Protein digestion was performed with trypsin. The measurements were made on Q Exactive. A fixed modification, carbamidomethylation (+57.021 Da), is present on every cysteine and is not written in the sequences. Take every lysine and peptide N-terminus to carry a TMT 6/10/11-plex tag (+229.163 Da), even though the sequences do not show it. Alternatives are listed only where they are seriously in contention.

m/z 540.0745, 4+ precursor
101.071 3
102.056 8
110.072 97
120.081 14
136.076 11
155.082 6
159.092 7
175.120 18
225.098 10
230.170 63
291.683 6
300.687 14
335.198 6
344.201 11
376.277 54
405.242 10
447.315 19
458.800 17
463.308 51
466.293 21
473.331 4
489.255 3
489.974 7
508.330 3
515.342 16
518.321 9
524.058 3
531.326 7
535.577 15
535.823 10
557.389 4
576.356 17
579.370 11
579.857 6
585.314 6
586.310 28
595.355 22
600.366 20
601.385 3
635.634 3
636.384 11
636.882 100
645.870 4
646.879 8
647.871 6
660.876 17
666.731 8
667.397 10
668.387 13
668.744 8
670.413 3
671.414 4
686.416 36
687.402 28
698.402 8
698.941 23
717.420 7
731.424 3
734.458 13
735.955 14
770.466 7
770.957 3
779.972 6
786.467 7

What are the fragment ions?
376.277 y1, 463.308 y2, 600.366 y3, 300.687 y3 2+, 687.402 y4, 344.201 y4 2+, 786.467 y5, 458.800 b4 2+, 515.342 b5 2+, 579.370 b6 2+, 636.882 b7 2+, 686.416 b8 2+, 735.955 b9 2+, 291.683 y3-H2O 2+, 335.198 y4-H2O 2+, 770.466 b10-H2O 2+, 770.957 b10-NH3 2+, 535.577 parent-H2O 4+, 535.823 parent-NH3 4+, 225.098 internal SH, 101.071 immonium Q, 110.072 immonium H, 230.170 whole tag

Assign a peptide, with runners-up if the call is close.
N[Deamidated]KITLQDVVSHSK (confidence 0.95)